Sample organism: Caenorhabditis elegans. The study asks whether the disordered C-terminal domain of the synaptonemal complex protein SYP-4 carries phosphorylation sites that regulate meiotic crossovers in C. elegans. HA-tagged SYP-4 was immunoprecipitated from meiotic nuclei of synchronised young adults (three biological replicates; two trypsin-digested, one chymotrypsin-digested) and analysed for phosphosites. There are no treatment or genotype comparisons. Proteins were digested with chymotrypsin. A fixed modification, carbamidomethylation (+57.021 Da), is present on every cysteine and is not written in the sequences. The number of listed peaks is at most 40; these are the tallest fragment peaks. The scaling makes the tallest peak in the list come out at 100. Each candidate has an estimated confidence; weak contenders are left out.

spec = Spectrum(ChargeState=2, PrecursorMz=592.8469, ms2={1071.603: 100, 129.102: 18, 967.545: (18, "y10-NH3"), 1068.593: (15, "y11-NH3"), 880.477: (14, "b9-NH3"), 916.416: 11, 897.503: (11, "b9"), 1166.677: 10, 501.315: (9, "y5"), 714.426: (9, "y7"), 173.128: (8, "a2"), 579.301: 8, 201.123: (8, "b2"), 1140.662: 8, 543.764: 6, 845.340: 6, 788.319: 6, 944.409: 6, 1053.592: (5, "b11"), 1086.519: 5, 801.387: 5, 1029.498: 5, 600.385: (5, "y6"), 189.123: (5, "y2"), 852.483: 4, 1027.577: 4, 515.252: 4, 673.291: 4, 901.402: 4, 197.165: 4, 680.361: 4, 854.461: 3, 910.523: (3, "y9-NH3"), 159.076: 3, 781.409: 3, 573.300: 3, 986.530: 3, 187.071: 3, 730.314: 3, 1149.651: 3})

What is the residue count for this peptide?
12 residues long.

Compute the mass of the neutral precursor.
Taking the proton mass 1.00728 off the m/z and then multiplying by 2 gives 1183.679 Da.

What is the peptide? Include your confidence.
VTGGRNVGRVGI, high